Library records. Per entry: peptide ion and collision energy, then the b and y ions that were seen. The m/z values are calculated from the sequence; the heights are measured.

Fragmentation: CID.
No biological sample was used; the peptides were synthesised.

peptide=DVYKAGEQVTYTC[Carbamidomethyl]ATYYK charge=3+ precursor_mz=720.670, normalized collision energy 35
215.103 4 b2
237.123 2 y3(2+)
310.176 17 y2
323.166 1 y5(2+)
378.166 7 b3
382.185 1 b7(2+)
403.181 7 y6(2+)
446.214 14 b8(2+)
453.705 10 y7(2+)
473.239 66 y3
495.748 29 b9(2+)
506.261 13 b4
535.237 24 y8(2+)
546.272 75 b10(2+)
574.287 49 y4
577.298 23 b5
585.760 39 y9(2+)
627.804 15 b11(2+)
634.320 5 b6
635.295 14 y10(2+)
645.324 35 y5
678.328 72 b12(2+)
699.324 11 y11(2+)
758.343 6 b13(2+)
763.362 14 b7
792.356 5 y13(2+)
793.861 15 b14(2+)
805.355 67 y6
827.875 5 y14(2+)
844.385 72 b15(2+)
891.421 45 b8
906.403 100 y7
925.917 12 b16(2+)
973.454 61 y16(2+)
990.489 46 b9
1007.449 53 b17(2+)
1069.466 59 y8
1091.537 24 b10
1170.514 36 y9
1254.600 8 b11
1269.582 1 y10
1355.648 2 b12
1397.641 1 y11
1515.678 1 b13

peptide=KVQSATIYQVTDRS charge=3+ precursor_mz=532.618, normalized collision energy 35
178.618 1 b3(2+)
189.093 1 y3(2+)
222.134 1 b4(2+)
228.171 2 b2
239.616 1 y4(2+)
257.653 1 b5(2+)
262.151 2 y2
289.151 7 y5(2+)
308.177 1 b6(2+)
353.180 10 y6(2+)
356.229 9 b3
364.719 3 b7(2+)
377.178 21 y3
434.712 28 y7(2+)
443.261 2 b4
446.250 33 b8(2+)
478.226 100 y4
510.280 33 b9(2+)
514.298 23 b5
541.777 3 y9(2+)
559.814 65 b10(2+)
577.294 54 y5
577.296 54 y10(2+)
610.338 14 b11(2+)
615.346 8 b6
620.812 3 y11(2+)
667.851 4 b12(2+)
684.841 1 y12(2+)
705.353 22 y6
728.430 41 b7
734.376 1 y13(2+)
745.902 85 b13(2+)
868.416 6 y7
891.493 12 b8
981.500 1 y8
1019.552 10 b9
1082.548 1 y9
1118.620 1 b10

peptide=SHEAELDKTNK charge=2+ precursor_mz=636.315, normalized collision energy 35
225.098 72 b2
261.156 3 y2
277.614 2 b5(2+)
303.166 4 y5(2+)
354.141 50 b3
362.203 22 y3
391.669 2 b7(2+)
424.230 3 y7(2+)
425.178 14 b4
455.717 6 b8(2+)
490.298 56 y4
506.241 6 b9(2+)
524.269 7 y9(2+)
554.221 65 b5
592.799 31 y10(2+)
605.325 50 y5
667.305 24 b6
718.409 29 y6
782.332 54 b7
847.452 26 y7
910.427 18 b8
918.489 90 y8
1011.474 15 b9
1047.532 100 y9
1125.517 18 b10

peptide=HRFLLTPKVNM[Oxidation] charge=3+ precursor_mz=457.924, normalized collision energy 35
166.053 11 y1
221.121 2 b3(2+)
254.133 1 y4(2+)
277.664 12 b4(2+)
280.096 3 y2
294.167 5 b2
302.660 19 y5(2+)
334.206 31 b5(2+)
353.184 9 y6(2+)
379.165 2 y3
384.729 78 b6(2+)
409.726 1 y7(2+)
441.236 5 b3
466.268 1 y8(2+)
497.303 2 b8(2+)
507.260 3 y4
546.837 6 b9(2+)
554.320 13 b4
604.312 100 y5
617.852 3 y10(2+)
667.404 15 b5
705.360 13 y6
768.452 7 b6
818.444 2 y7
865.504 1 b7
931.528 1 y8
993.599 1 b8
1078.597 1 y9

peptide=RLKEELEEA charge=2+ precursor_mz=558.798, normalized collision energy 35
219.098 5 y2
264.169 2 b4(2+)
270.192 10 b2
328.690 3 b5(2+)
348.140 4 y3
385.232 6 b6(2+)
398.287 14 b3
424.206 1 y7(2+)
449.753 30 b7(2+)
461.224 3 y4
480.748 1 y8(2+)
514.275 100 b8(2+)
527.330 17 b4
590.267 2 y5
656.373 21 b5
719.309 1 y6
769.457 37 b6
847.404 2 y7
898.499 56 b7
960.488 1 y8
1027.542 1 b8

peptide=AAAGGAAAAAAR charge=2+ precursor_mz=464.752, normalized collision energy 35
143.081 7 b2
175.119 18 y1
214.119 9 b3
246.156 22 y2
265.656 1 y6(2+)
271.140 12 b4
301.174 2 y7(2+)
317.193 35 y3
328.162 24 b5
358.196 3 y9(2+)
388.230 57 y4
393.714 96 y10(2+)
399.199 78 b6
429.233 15 y11(2+)
459.267 97 y5
470.236 9 b7
530.305 100 y6
541.273 34 b8
601.342 25 y7
612.310 25 b9
658.363 34 y8
683.347 19 b10
715.385 43 y9
754.384 7 b11
786.422 25 y10
857.459 1 y11

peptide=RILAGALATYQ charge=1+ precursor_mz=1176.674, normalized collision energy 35
383.277 3 b3
411.187 1 y3
454.314 6 b4
482.225 1 y4
511.335 8 b5
582.372 9 b6
595.309 1 y5
666.346 1 y6
695.456 14 b7
723.367 1 y7
766.493 14 b8
794.404 1 y8
867.541 22 b9
907.488 2 y9
1020.572 1 y10
1030.604 100 b10

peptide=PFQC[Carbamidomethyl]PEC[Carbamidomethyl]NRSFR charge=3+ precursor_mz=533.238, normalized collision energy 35
175.119 1 y1
205.113 1 y3(2+)
245.128 9 b2
283.164 1 y4(2+)
322.187 1 y2
340.185 1 y5(2+)
373.187 7 b3
409.219 2 y3
420.201 8 y6(2+)
533.218 1 b4
533.248 1 y8(2+)
565.320 1 y4
595.247 1 b9(2+)
613.264 27 y9(2+)
630.270 1 b5
638.763 1 b10(2+)
677.293 100 y10(2+)
679.363 1 y5
712.298 1 b11(2+)
750.827 48 y11(2+)
759.313 1 b6
839.394 1 y6
919.344 1 b7
968.437 1 y7
1033.387 1 b8
1065.489 1 y8

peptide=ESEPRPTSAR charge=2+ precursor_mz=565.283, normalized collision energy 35
175.119 1 y1
217.082 1 b2
300.143 1 b5(2+)
333.188 1 y3
392.725 100 y7(2+)
399.193 1 b7(2+)
434.236 1 y4
457.246 1 y8(2+)
478.228 1 b9(2+)
500.762 50 y9(2+)
531.289 21 y5
599.278 2 b5
696.331 1 b6
784.442 1 y7
884.411 1 b8
955.448 9 b9

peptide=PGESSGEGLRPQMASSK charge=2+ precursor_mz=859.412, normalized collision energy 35
284.124 21 b3
321.177 14 y3
371.156 18 b4
392.214 11 y4
458.188 6 b5
509.279 5 y9(2+)
515.210 8 b6
523.254 60 y5
534.259 1 b11(2+)
598.289 28 b12(2+)
602.311 9 y11(2+)
644.252 17 b7
651.313 7 y6
663.809 6 b13(2+)
674.338 8 y13(2+)
699.328 20 b14(2+)
701.274 8 b8
717.854 85 y14(2+)
742.844 13 b15(2+)
748.366 84 y7
782.375 25 y15(2+)
786.360 37 b16(2+)
810.886 42 y16(2+)
814.358 49 b9
904.467 41 y8
970.459 100 b10
1017.551 9 y9
1067.512 1 b11
1074.572 78 y10
1195.570 20 b12
1203.615 11 y11
1260.636 33 y12
1326.611 16 b13
1347.669 12 y13
1397.648 38 b14
1434.701 13 y14
1484.680 13 b15
1571.712 6 b16
1620.765 3 y16

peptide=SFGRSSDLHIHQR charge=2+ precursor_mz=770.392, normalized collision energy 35
235.108 1 b2
292.129 1 b3
303.178 2 y2
369.164 1 b7(2+)
402.235 1 y6(2+)
440.236 7 y3
448.230 5 b4
494.236 2 b9(2+)
503.265 1 y8(2+)
535.262 2 b5
546.781 1 y9(2+)
550.778 1 b10(2+)
553.320 6 y4
619.307 2 b11(2+)
622.294 2 b6
653.342 4 y11(2+)
683.337 5 b12(2+)
690.379 8 y5
737.321 100 b7
803.464 93 y6
850.405 5 b8
918.490 3 y7
987.464 7 b9
1005.522 3 y8
1092.554 9 y9
1100.548 11 b10
1237.607 5 b11
1305.677 1 y11
1365.666 9 b12

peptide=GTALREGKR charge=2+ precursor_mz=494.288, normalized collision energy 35
159.076 3 b2
175.119 66 y1
230.114 3 b3
245.143 1 y4(2+)
250.153 2 b5(2+)
303.214 6 y2
323.193 3 y5(2+)
343.185 7 b7(2+)
343.198 7 b4
360.235 28 y3
379.735 7 y6(2+)
407.233 4 b8(2+)
415.254 14 y7(2+)
465.778 49 y8(2+)
489.278 12 y4
499.299 7 b5
628.341 28 b6
645.379 13 y5
685.363 6 b7
758.463 3 y6
813.458 100 b8
829.500 1 y7

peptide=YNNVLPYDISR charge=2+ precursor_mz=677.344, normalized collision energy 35
262.151 1 y2
278.114 9 b2
327.166 1 y5(2+)
375.235 3 y3
392.156 8 b3
432.235 1 y7(2+)
490.262 3 y4
491.225 28 b4
538.790 1 y9(2+)
595.812 1 y10(2+)
604.309 35 b5
653.325 1 y5
701.362 1 b6
750.378 100 y6
863.462 88 y7
864.425 23 b7
962.531 8 y8
979.452 2 b8
1076.573 9 y9
1092.536 1 b9
1179.568 1 b10
1190.616 1 y10